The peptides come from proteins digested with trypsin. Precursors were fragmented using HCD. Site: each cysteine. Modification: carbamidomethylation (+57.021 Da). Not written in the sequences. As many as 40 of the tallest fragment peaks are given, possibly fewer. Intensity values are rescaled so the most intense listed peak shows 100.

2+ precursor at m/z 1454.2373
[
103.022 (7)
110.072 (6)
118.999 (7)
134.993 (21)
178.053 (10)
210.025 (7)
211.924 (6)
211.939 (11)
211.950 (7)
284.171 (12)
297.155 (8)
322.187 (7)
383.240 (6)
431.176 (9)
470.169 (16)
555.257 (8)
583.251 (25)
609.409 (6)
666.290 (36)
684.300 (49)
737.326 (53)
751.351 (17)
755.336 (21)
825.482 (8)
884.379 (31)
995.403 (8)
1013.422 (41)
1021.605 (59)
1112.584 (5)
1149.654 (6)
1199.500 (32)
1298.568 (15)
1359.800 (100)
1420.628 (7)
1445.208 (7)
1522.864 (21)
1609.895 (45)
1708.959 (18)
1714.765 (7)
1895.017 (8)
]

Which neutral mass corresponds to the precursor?
2906.460 Da, which is the difference m/z − 1.00728 multiplied by 2.

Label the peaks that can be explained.
284.171: y2+
383.240: y3+
609.409: y5+
825.482: y7+
1021.605: y9+
1149.654: y10+
1359.800: y12+
1522.864: y13+
1609.895: y14+
1708.959: y15+
1112.584: y19++
470.169: b4+
583.251: b5+
684.300: b6+
755.336: b7+
884.379: b8+
1013.422: b9+
1199.500: b10+
1298.568: b11+
666.290: b6-H2O+
737.326: b7-H2O+
995.403: b9-H2O+
555.257: a5+
431.176: int TAEE
110.072: imm(H)

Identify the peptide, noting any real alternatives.
(-17.03)-QWGDLTAEEWVSYPLQPVTDLLVHK (0.99)

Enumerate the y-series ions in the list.
y2, y3, y5, y7, y9, y10, y12, y13, y14, y15 and y19.

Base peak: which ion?
For m/z 1359.800, the assignment is y12+: the last 12 residues (PLQPVTDLLVHK), charge 1+.

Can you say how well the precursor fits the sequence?
Using the theoretical m/z of 1454.2318, one obtains an error of +3.8 ppm.

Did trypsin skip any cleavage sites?
Zero missed sites.